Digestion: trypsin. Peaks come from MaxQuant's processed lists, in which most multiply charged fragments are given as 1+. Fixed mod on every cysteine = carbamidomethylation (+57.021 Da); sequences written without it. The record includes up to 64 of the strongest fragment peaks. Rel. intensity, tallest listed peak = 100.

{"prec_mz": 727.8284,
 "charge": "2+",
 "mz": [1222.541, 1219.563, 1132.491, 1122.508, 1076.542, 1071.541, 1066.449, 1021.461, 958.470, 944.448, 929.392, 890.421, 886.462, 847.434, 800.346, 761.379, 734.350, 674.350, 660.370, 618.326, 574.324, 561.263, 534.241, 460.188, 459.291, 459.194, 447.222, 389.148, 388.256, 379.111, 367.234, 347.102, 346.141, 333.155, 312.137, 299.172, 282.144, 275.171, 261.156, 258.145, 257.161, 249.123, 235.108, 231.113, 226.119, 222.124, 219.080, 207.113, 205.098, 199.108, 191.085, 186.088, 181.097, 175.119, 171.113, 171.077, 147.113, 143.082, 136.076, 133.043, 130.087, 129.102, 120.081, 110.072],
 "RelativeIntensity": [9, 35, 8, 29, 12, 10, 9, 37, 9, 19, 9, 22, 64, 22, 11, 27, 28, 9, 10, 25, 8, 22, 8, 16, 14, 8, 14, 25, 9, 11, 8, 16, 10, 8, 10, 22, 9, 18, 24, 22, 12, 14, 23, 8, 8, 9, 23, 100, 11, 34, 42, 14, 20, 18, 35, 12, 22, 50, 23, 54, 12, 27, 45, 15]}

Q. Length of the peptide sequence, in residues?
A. Number of residues: 12.

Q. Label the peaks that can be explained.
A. 147.11 = y1 +K | 275.17 = y2 +Q | 388.26 = y3 +I | 459.29 = y4 +A | 574.32 = y5 +D | 734.35 = y6 +C | 847.43 = y7 +I | 1076.54 = y9 +TQ | 219.08 = b2 +SM | 379.11 = b3 +C | 129.10 = y1-H2O | 130.09 = y1-NH3 | 257.16 = y2-H2O | 258.15 = y2-NH3 | 958.47 = y8-NH3 | 191.09 = a2 | 347.10 = internal CDA | 389.15 = internal ICD | 460.19 = internal ICDA | 133.04 = immonium C(cam)

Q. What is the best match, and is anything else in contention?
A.
- SMCTQICDAIQK | firm, 99%

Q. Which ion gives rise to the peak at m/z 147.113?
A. The signal at m/z 147.113 is annotated y1: the last residue (K), charge 1+.

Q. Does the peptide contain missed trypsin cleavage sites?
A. None present.

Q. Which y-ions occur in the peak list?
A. y1, y2, y3, y4, y5, y6, y7 and y9.